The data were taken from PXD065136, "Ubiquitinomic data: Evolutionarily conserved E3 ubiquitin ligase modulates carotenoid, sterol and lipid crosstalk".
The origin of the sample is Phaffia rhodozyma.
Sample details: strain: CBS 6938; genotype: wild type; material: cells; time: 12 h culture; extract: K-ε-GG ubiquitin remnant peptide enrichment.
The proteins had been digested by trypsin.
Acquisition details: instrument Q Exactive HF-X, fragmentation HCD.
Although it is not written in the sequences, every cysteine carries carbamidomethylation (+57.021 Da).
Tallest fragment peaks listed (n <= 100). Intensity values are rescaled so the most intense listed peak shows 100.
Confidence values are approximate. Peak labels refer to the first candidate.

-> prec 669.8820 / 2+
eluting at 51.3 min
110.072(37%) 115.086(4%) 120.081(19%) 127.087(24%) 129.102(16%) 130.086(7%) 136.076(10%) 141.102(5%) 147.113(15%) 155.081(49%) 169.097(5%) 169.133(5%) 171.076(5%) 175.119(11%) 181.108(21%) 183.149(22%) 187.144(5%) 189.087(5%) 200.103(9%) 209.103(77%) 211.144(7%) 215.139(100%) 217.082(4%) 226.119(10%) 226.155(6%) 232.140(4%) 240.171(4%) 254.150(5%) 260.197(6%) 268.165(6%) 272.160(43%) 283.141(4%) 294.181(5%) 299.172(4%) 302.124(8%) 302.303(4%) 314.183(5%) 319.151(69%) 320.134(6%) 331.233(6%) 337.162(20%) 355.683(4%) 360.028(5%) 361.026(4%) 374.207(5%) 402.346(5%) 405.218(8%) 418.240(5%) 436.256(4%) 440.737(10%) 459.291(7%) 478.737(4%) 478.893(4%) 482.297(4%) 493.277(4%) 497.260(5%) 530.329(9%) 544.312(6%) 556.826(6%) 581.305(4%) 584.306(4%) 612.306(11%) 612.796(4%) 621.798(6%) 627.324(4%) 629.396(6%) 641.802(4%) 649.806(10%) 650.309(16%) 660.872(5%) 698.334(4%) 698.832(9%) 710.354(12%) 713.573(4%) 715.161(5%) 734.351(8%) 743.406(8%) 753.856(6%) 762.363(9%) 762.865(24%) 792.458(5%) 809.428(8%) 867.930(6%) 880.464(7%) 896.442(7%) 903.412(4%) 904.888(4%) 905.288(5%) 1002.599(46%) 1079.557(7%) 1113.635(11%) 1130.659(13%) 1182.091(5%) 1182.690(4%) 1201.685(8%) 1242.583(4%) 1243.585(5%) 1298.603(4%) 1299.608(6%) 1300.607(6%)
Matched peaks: 147.113 [y(1)+], 260.197 [y(2)+], 331.233 [y(3)+], 459.291 [y(4)+], 530.329 [y(5)+], 629.396 [y(6)+], 792.458 [y(7)+], 1002.599 [y(9)+], 1130.659 [y(10)+], 1201.685 [y(11)+], 209.103 [b(2)+], 337.162 [b(3)+], 710.354 [b(6)+], 355.683 [b(6)++], 809.428 [b(7)+], 405.218 [b(7)++], 880.464 [b(8)+], 440.737 [b(8)++], 1079.557 [b(10)+], 129.102 [y(1)-H2O+], 130.086 [y(1)-NH3+], 1113.635 [y(10)-NH3+], 319.151 [b(3)-H2O+], 320.134 [b(3)-NH3+], 181.108 [a(2)+], 660.872 [parent-H2O++], 299.172 [internal VAQ], 374.207 [internal PIY], 544.312 [internal PIYVA], 110.072 [Imm-H], 136.076 [Imm-Y]
Possible identities:
  HAQPIYVAQALK (secure, 99%)
Mods: none
Error: +2.9 ppm
Bond coverage: 10 of 11
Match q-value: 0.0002
Measured neutral mass: 1337.749 Da